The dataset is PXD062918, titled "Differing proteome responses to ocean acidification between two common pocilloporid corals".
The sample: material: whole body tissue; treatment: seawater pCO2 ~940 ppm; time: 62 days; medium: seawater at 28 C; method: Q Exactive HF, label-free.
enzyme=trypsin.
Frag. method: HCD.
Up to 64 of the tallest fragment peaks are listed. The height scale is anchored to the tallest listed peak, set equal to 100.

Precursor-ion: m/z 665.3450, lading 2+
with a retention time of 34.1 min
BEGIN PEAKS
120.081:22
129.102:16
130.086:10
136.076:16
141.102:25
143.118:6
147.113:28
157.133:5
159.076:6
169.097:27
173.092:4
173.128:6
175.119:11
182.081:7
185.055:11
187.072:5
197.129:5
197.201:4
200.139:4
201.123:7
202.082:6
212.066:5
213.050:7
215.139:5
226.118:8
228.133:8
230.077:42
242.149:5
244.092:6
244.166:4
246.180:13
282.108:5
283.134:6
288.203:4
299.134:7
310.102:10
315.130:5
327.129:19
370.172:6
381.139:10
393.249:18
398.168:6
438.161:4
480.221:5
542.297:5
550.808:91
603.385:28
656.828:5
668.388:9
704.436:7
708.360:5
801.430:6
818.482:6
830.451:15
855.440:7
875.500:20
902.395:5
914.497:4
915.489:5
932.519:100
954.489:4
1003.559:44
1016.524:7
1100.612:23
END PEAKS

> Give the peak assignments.
y_1 +K 147.11
y_2 +V 246.18
y_3 +F 393.25
y_5 +PI 603.39
y_6 +T 704.44
y_7 +N 818.48
y_8 +G 875.50
y_9 +G 932.52
y_10 +A 1003.56
y_11 +P 1100.61
y_11^2 550.81
b_2 +DN 230.08
b_3 +P 327.13
b_4 +A 398.17
y_1-H2O 129.10
y_1-NH3 130.09
y_9-H2O 914.50
y_9-NH3 915.49
y_11-NH3^2 542.30
b_2-H2O 212.07
b_2-NH3 213.05
b_3-NH3 310.10
b_4-NH3 381.14
b_5-NH3 438.16
a_2 202.08
a_3 299.13
a_4 370.17
parent-NH3^2 656.83
internal-PA-CO 141.10
internal-PA 169.10
internal-PAG 226.12
Imm-F 120.08

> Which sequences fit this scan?
DNPAGGNTPIFVK - 99%

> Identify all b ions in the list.
b2, b3 and b4.